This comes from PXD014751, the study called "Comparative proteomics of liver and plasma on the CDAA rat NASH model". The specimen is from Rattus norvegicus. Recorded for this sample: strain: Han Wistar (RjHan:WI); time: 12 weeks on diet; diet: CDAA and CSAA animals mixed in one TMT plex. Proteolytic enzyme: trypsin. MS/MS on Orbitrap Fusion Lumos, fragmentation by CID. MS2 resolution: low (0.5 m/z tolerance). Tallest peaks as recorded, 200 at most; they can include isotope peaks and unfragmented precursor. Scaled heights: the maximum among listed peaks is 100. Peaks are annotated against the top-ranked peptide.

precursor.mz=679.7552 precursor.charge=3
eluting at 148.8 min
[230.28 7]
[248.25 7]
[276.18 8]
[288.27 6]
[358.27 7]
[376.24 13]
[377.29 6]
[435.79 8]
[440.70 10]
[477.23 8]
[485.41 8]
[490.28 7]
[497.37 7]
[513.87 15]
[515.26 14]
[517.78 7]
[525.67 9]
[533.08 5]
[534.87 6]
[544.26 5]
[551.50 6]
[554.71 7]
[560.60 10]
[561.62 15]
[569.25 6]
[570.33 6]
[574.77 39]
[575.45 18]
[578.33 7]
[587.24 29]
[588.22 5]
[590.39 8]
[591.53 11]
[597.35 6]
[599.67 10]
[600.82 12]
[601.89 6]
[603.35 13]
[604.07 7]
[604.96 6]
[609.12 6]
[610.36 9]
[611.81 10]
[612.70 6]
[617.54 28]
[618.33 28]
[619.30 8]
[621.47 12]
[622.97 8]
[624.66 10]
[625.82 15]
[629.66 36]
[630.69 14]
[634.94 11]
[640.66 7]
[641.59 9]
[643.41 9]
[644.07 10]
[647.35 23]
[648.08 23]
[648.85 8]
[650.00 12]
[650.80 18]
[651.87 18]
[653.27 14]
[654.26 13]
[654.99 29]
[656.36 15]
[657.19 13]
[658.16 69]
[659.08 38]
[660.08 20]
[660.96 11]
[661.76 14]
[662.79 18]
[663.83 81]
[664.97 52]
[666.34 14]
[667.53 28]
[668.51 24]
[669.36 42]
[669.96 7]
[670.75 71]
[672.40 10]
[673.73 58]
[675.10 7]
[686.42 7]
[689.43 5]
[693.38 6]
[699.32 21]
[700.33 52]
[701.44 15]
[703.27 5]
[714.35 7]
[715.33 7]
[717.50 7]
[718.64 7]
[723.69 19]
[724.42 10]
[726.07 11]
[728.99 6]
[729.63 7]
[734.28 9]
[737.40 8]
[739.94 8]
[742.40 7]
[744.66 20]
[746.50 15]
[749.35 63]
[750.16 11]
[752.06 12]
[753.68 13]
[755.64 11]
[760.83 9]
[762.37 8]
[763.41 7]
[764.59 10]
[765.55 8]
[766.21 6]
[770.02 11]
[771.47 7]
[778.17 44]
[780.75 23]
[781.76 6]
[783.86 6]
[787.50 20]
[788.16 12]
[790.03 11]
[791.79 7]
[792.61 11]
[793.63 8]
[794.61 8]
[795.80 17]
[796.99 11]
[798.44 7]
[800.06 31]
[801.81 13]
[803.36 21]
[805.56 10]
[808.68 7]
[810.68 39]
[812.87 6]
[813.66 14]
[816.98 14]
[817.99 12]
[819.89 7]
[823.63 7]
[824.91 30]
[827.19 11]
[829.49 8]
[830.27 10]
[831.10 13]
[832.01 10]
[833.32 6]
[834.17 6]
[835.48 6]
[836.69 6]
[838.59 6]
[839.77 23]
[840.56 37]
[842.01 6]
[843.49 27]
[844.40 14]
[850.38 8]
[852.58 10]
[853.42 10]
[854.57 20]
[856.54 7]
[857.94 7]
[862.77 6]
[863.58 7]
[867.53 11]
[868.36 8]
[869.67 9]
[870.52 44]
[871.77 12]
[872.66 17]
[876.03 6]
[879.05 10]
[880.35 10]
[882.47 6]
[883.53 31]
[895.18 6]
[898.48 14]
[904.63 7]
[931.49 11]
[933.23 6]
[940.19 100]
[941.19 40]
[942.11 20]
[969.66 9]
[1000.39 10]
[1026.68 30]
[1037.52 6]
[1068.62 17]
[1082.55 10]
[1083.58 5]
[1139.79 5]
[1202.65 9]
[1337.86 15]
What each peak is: y3 (629.66); y4 (742.40); y5 (813.66); y6 (870.52); y7 (969.66); y7 2+ (485.41); y8 (1026.68); y8 2+ (513.87); y9 (1139.79); y11 (1337.86); y11 2+ (669.36); y12 2+ (726.07); y13 2+ (790.03); y14 2+ (840.56); b1 (358.27); b3 (587.24); b4 (700.33); b6 (898.48); b8 (1068.62); b13 2+ (883.53); b3-H2O (569.25); p-H2O 3+ (673.73); b3 M+1 (588.22); y3 M+1 (630.69); b4 M+1 (701.44)
Proposed sequence: [TMT6plex]-QTQLPTLGVGALK[TMT6plex]PR
Certainty: confident
Modifications: a TMT 6/10/11-plex tag on the N-terminus and a TMT 6/10/11-plex tag on K13; Elemental formula: C86[13C]8H163N23[15N]2O24; Monoisotopic mass: 2036.2512 Da; Error: -3.6 ppm; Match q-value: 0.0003; Organism: Rattus norvegicus; Neutral mass: 2036.244 Da; Stretches of unproven order: P5-T6, P14-R15